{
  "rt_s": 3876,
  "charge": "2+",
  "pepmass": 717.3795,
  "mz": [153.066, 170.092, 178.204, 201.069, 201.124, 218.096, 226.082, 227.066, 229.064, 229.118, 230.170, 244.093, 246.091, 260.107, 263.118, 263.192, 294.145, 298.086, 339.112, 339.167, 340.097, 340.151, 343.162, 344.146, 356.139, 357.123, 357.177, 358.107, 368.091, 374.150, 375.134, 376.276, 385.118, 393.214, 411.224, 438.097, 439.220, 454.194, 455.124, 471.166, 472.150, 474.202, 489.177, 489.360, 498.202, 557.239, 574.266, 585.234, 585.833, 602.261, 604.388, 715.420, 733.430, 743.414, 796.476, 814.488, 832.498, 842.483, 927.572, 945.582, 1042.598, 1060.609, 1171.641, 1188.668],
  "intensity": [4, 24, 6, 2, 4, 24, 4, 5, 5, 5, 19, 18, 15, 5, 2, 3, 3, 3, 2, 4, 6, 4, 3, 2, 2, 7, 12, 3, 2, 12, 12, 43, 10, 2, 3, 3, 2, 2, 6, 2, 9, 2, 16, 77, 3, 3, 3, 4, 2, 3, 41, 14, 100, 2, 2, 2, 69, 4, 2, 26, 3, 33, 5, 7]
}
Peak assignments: 376.276 is y_1 | 489.360 is y_2 | 604.388 is y_3 | 733.430 is y_4 | 832.498 is y_5 | 945.582 is y_6 | 1060.609 is y_7 | 1188.668 is y_8 | 246.091 is b_2 | 374.150 is b_3 | 489.177 is b_4 | 602.261 is b_5 | 715.420 is y_4-H2O | 814.488 is y_5-H2O | 927.572 is y_6-H2O | 1042.598 is y_7-H2O | 1171.641 is y_8-NH3 | 585.833 is y_8-H2O^2+ | 229.064 is b_2-NH3 | 356.139 is b_3-H2O | 357.123 is b_3-NH3 | 471.166 is b_4-H2O | 472.150 is b_4-NH3 | 585.234 is b_5-NH3 | 218.096 is a_2 | 574.266 is a_5 | 201.124 is internal-DL-CO | 229.118 is internal-DL | 244.093 is internal-QD | 260.107 is internal-MQ | 344.146 is internal-VED | 357.177 is internal-QDL | 375.134 is internal-MQD | 230.170 is cleaved tag
Putative peptide: NMQDLVEDLK(+229.16)
Confidence: 0.99
Modified residues: a TMT 6/10/11-plex tag on K10; Molecular formula: C58[13C]4H105N14[15N]O21S; Precursor mass error: +0.7 ppm; Intensity explained: 83%; Cleavages seen: 8 of 9; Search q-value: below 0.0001; Protein match: Keratin, type II cytoskeletal 6B (KRT6B, P04259); Protein positions: 241-250; Organism: Homo sapiens; Neutral mass: 1432.744 Da; Residues the ladder does not order: N1-M2

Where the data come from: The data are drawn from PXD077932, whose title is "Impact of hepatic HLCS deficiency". Derived from Mus musculus. Sample conditions: run type: fraction series; material: liver; genotype: Hlcs floxed; time: 24 h fasted; tmt mix: eGFP-injected control and iCre-injected Hlcs liver knockout; fraction: 23. Proteins were subjected to digestion with trypsin. MS instrument: Orbitrap Fusion Lumos | fragmentation: HCD.